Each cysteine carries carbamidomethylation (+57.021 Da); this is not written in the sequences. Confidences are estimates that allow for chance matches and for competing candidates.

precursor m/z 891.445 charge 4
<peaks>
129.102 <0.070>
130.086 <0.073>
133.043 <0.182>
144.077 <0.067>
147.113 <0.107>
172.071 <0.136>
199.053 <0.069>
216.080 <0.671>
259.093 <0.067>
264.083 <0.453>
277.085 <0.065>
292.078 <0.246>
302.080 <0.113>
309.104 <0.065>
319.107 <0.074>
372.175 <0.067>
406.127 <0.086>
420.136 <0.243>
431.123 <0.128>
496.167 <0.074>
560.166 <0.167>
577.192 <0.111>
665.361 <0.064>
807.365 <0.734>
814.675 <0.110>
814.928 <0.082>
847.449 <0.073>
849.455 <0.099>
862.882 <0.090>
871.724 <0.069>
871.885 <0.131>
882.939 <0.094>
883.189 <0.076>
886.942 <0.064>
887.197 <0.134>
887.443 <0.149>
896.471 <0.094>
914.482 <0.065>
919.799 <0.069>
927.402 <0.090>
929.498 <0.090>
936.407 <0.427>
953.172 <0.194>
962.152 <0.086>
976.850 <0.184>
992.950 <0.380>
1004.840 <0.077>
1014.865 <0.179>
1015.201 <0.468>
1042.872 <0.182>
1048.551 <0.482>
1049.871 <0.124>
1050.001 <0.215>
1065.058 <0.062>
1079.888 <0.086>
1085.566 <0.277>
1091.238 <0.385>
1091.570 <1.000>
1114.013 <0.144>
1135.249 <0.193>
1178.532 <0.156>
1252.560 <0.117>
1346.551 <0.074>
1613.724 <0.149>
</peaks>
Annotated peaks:
147.113: y1+ +K
665.361: y5+
849.455: y14++
847.449: y21+++
896.471: y22+++ +F
929.498: y23+++ +V
953.172: y24+++ +A
976.850: y25+++ +A
1014.865: y26+++ +N
1048.551: y27+++ +T
1091.238: y28+++ +Q
292.078: b2+ +CM
420.136: b3+ +Q
129.102: y1-H2O+
130.086: y1-NH3+
133.043: a1+
264.083: a2+
886.942: prec-H2O++++
887.197: prec-NH3++++
887.443: prec-NH3++++ isotope
1015.201: y26+++ isotope
1091.570: y28+++ isotope
Possible peptides:
#1 CMQTNAAVFRQQSTLEAGQRQIHEIYNQIK - 0.90
Calculated mass: 3561.7569 Da | Intensity explained: 44% | Backbone bonds with an ion: 11 of 29 | Protein match: Succinate dehydrogenase [ubiquinone] flavoprotein subunit, mitochondrial (LOC113493067, A0A7E5VEH7) | Species: Trichoplusia ni | Precursor neutral mass: 3561.751 Da

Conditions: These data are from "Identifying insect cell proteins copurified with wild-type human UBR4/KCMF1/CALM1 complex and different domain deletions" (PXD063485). In terms of species, the sample is from Trichoplusia ni. The peptides result from digestion with trypsin. MS instrument: Orbitrap Exploris 480 | fragmentation: HCD.